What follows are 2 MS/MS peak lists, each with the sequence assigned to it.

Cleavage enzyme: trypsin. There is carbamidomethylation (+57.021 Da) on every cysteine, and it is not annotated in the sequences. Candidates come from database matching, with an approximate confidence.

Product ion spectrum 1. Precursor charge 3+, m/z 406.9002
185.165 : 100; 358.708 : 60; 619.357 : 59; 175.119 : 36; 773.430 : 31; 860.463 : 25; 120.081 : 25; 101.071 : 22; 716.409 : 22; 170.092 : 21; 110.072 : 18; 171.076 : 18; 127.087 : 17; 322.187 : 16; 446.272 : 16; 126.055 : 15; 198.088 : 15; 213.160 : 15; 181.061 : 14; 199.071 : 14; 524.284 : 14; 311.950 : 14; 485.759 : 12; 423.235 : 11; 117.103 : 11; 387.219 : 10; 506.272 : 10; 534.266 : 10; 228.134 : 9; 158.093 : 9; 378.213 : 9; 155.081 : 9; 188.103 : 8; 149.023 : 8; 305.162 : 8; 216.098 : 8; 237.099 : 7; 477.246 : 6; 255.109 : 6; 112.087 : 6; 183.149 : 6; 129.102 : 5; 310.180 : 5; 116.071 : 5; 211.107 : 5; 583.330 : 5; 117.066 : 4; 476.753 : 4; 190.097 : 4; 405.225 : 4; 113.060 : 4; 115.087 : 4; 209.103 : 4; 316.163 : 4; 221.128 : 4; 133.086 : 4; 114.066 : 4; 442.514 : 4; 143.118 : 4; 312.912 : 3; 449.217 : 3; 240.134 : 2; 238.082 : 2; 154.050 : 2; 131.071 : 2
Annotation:
ion	m/z
y1	175.119
y2	322.187
y3	423.235
y4	524.284
b2	213.160
y1-NH3	158.093
y2-NH3	305.162
y3-H2O	405.225
y4-H2O	506.272
y5-H2O	619.357
y5-H2O^2	310.180
y6-H2O	716.409
y6-H2O^2	358.708
y7-H2O	773.430
y7-H2O^2	387.219
y8-H2O	860.463
a2	185.165
GP-CO internal	127.087
GP internal	155.081
QS-CO internal	188.103
QS-H2O internal	198.088
QS internal	216.098
VQ internal	228.134
Imm-Q	101.071
Imm-R-NH3	112.087
Imm-F	120.081
Sequence: LVQSGPLTTFR (prob. 85%)
Modified residues: none
Elemental formula: C55H91N15O16
Intensity explained: 66%
Bond coverage: 5 of 10

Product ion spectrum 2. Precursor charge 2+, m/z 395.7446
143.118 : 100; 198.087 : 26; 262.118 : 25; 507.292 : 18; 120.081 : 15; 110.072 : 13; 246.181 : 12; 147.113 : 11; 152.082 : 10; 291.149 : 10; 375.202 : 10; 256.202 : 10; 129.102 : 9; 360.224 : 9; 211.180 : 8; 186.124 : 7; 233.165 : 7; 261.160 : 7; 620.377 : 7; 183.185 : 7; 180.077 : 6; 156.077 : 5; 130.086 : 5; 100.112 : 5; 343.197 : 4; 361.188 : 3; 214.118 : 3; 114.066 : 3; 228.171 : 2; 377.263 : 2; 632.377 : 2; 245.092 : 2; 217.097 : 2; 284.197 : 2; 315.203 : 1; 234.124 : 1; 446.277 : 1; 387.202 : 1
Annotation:
ion	m/z
y1	147.113
y3	360.224
y4	507.292
y5	620.377
b3	284.197
y1-H2O	129.102
y1-NH3	130.086
y3-NH3	343.197
a2	143.118
a3	256.202
VN-CO internal	186.124
VN internal	214.118
IF-CO internal	233.165
IF internal	261.160
FVN internal	361.188
Imm-F	120.081
Sequence: VAIFVNK (prob. 85%)
Modified residues: none
Elemental formula: C38H63N9O9
Intensity explained: 58%
Bond coverage: 4 of 6
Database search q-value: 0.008